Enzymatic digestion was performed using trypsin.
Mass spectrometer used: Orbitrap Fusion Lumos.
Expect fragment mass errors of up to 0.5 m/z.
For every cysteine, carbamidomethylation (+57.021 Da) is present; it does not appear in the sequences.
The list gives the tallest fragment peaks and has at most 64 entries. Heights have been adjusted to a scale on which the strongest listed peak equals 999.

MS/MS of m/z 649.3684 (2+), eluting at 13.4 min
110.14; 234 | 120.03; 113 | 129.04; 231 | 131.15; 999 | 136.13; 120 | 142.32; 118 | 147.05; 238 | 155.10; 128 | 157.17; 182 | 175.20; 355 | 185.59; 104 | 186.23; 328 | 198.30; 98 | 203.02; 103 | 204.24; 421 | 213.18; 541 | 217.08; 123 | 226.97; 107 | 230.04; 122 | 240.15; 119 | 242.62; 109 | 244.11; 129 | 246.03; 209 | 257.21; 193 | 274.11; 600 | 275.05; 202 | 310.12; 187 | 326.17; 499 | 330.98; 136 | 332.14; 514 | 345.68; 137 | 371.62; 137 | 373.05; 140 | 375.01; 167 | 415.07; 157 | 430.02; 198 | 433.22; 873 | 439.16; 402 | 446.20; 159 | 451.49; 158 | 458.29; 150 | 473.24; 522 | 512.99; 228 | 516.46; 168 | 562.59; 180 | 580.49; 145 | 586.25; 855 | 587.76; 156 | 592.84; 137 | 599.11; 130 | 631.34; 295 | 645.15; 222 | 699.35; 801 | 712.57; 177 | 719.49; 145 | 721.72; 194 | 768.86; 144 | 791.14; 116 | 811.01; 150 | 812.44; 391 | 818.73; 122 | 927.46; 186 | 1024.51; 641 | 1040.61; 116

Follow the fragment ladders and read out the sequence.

In neutral form, the 2+ precursor at m/z 649.3684 has a mass of 1296.722 Da.

The y ions, taken from the C-terminus, build up from water plus a proton (19.018):
y1 175.20: +156.18 = R
y2 274.11: +98.91 = V
y4 473.24: +199.13 = a gap consistent with A + K/Q
y5 586.25: +113.01 = L/I
y6 699.35: +113.10 = L/I
y7 812.44: +113.09 = L/I
y8 927.46: +115.02 = D
y9 1024.51: +97.05 = P
Mass difference, last y ion to MH+: 273.22 = a gap consistent with C(+57.02) + L/I, or S + W

What the steps support is {273.22}PDLLL{199.13}VR; they leave the rest open. Mass does not tell L from I, so L stands for either.

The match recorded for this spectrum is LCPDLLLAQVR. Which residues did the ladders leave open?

LC[+57.0215] accounts for the 273.22 gap (calc. 273.115).
AQ accounts for the 199.13 gap (calc. 199.096).
Its calculated mass is 1296.722 Da, and the precursor gives 1296.722.

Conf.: almost certain, 99%
Peaks accounted for:
| m/z | ion |
|---|---|
| 586.25 | y5 |
| 699.35 | y6 |
| 1024.51 | y9 |
| 274.11 | y2 |
| 473.24 | y4 |
| 812.44 | y7 |
| 175.20 | y1 |
| 246.03 | a2 |
| 927.46 | y8 |
| 592.84 | y10^2+ |
| 599.11 | b5 |